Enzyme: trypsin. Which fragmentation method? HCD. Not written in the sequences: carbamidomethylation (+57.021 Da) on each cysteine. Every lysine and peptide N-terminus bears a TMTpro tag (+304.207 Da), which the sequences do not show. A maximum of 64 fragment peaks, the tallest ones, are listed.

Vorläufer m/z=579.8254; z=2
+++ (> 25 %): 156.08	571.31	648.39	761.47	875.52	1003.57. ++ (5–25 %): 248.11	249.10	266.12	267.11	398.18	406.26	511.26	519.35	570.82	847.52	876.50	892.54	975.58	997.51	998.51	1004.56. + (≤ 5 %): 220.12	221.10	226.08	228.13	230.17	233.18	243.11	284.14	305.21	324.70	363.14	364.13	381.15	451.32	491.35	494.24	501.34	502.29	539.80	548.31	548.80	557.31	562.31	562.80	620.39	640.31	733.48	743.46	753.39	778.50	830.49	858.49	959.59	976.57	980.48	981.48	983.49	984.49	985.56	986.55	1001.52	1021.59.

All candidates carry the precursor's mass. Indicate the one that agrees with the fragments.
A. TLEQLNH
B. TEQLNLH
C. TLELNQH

Candidate C: TLELNQH. How many b and y ions does each candidate match? 8 for A, 4 for B and 12 for C.

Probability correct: 0.99
Matched peaks: 156.08 (y1+ +H), 284.14 (y2+ +Q), 398.18 (y3+ +N), 511.26 (y4+ +L), 640.31 (y5+ +E), 753.39 (y6+ +L), 406.26 (b1+ +T), 519.35 (b2+ +L), 648.39 (b3+ +E), 761.47 (b4+ +L), 875.52 (b5+ +N), 1003.57 (b6+ +Q), 266.12 (y2-H2O+), 267.11 (y2-NH3+), 381.15 (y3-NH3+), 494.24 (y4-NH3+), 501.34 (b2-H2O+), 743.46 (b4-H2O+), 858.49 (b5-NH3+), 985.56 (b6-H2O+), 986.55 (b6-NH3+), 491.35 (a2+), 620.39 (a3+), 733.48 (a4+), 847.52 (a5+), 975.58 (a6+), 570.82 (parent-H2O++), 571.31 (parent-NH3++), 228.13 (internal-LN), 243.11 (internal-NQ), 305.21 (cleaved tag)